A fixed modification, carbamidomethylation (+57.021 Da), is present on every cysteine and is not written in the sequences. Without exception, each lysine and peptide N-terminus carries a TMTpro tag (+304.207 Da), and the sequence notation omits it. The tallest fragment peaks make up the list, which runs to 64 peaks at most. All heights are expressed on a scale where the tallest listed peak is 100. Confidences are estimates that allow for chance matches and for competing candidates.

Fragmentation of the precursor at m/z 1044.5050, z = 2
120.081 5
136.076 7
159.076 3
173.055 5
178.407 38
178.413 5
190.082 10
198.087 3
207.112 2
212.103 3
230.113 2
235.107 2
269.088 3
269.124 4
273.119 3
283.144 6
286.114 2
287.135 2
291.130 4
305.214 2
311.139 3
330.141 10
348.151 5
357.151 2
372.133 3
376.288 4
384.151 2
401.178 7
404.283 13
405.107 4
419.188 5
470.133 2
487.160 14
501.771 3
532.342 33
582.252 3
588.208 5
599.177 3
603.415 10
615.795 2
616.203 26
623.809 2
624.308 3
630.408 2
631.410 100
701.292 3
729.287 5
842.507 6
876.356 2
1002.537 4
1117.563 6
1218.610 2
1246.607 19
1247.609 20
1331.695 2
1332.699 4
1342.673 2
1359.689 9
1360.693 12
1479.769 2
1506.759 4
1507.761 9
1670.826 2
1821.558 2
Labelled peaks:
y2 +GN	190.082
y3 +T	291.130
y4 +G	348.151
y5 +A	419.188
y6 +Y	582.252
b1 +V	404.283
b2 +Q	532.342
b3 +V	631.410
b5 +PN	842.507
b6 +C	1002.537
b7 +D	1117.563
b8 +E	1246.607
b9 +I	1359.689
b10 +F	1506.759
y2-NH3	173.055
y3-H2O	273.119
y4-H2O	330.141
y5-H2O	401.178
b9-NH3	1342.673
a1	376.288
a3	603.415
a8	1218.610
a9	1331.695
GT internal	159.076
YA-CO internal	207.112
PN internal	212.103
AGT internal	230.113
YA internal	235.107
FY-CO internal	283.144
AGTG internal	287.135
FY internal	311.139
PNC internal	372.133
CDE internal	405.107
PNCD internal	487.160
PNCDE internal	616.203
PNCDEI internal	729.287
immonium F	120.081
immonium Y	136.076
tag ion	305.214
b8 isotope	1247.609
b9 isotope	1360.693
Best candidate: VQVPNCDEIFYAGTGN
Confidence: confident
Lower-ranked matches: none
Elemental formula: C85[13C]7H139N21[15N]2O30S
Precursor error: +0.0 ppm
Share of listed intensity explained: 79%
Bond coverage: 13 of 15
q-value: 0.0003
Protein's organism: Homo sapiens
Observed mass: 2086.995 Da
Specificity: one end was not made by the enzyme

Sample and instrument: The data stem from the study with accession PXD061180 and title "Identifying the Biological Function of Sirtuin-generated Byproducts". This sample is of Homo sapiens origin. Conditions of this sample: strain: HCT116; material: cell lysate; extract: soluble fraction after 48-58 °C heat gradient; multiplexed treatments: water control, O-acetyl-ADP-ribose, ADP-ribose, nicotinamide, NAD, AMP (1 mM each). Digestion: trypsin. The instrument was Orbitrap Fusion Lumos, and the fragmentation method was HCD.